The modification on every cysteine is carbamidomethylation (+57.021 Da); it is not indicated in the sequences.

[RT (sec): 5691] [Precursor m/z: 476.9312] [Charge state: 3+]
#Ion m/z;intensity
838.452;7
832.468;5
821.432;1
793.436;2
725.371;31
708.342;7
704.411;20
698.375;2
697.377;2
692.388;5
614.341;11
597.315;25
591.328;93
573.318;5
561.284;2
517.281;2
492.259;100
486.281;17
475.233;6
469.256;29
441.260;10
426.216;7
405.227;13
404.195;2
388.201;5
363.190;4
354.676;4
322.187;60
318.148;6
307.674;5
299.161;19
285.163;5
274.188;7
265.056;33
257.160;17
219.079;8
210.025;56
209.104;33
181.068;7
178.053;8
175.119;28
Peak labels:
y1 +R: 175.119
y2 +V: 274.188
y3 +M: 405.227
y4 +S: 492.259
y5 +V: 591.328
y6 +L: 704.411
y7 +Q: 832.468
b2 +AH: 209.104
b3 +L: 322.187
b4 +F: 469.256
b5 +Q: 597.315
b5++: 299.161
b6 +Q: 725.371
b6++: 363.190
b7 +L: 838.452
y2-NH3: 257.160
y3-NH3: 388.201
y4-NH3: 475.233
y5-H2O: 573.318
b6-NH3: 708.342
b6-NH3++: 354.676
b7-NH3: 821.432
a4: 441.260
a6: 697.377
int SM: 219.079
int VSM: 318.148
int FQQ: 404.195
Shortlist:
1. AHLFQQLVSMVR (0.99)
PTMs: none
Molecular formula: C64H105N19O16S
Mass error: +0.7 ppm
Intensity explained: 77%
Backbone bonds with an ion: 10 of 11
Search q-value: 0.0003
Measured neutral mass: 1427.772 Da

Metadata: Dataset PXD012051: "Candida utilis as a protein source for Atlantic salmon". The biological material was derived from Salmo salar. Sample details: material: blood plasma. Proteins were cut into peptides with trypsin. The instrument was Q Exactive.